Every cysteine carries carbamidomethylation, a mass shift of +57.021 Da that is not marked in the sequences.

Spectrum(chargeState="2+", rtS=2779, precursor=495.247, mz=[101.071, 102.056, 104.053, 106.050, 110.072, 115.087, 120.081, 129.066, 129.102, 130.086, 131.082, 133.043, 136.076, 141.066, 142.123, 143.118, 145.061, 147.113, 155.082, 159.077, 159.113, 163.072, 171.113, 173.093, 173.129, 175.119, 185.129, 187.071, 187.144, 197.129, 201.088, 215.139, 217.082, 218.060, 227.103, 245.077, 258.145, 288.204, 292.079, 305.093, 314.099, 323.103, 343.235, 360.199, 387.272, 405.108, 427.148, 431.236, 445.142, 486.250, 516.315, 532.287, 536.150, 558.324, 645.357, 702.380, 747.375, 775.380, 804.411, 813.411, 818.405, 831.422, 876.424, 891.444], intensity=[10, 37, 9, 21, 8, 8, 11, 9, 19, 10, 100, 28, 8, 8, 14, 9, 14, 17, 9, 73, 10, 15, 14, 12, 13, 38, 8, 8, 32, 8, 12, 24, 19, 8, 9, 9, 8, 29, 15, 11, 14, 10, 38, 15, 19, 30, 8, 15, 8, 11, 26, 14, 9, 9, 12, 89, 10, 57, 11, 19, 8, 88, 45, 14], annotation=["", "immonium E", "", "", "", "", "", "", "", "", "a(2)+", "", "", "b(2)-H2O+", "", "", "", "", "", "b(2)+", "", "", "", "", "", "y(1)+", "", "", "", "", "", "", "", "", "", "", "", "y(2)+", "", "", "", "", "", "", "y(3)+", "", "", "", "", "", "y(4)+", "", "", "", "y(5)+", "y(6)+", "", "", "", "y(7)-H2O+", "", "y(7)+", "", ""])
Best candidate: SAEGEEVLR [0.99]
Mods: none
Intensity explained: 41%
Bond coverage: 7 of 8
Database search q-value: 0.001
Precursor neutral mass: 988.479 Da
Specificity: one end was not made by the enzyme

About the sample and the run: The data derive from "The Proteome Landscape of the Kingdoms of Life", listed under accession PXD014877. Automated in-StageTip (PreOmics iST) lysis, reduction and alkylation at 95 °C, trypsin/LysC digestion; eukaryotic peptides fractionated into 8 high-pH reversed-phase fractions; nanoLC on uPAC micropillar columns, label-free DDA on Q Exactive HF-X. Sample conditions: organism: Gallus gallus; fraction: high-pH fraction 7. Digestion protease: trypsin. Peptide fragmentation: HCD.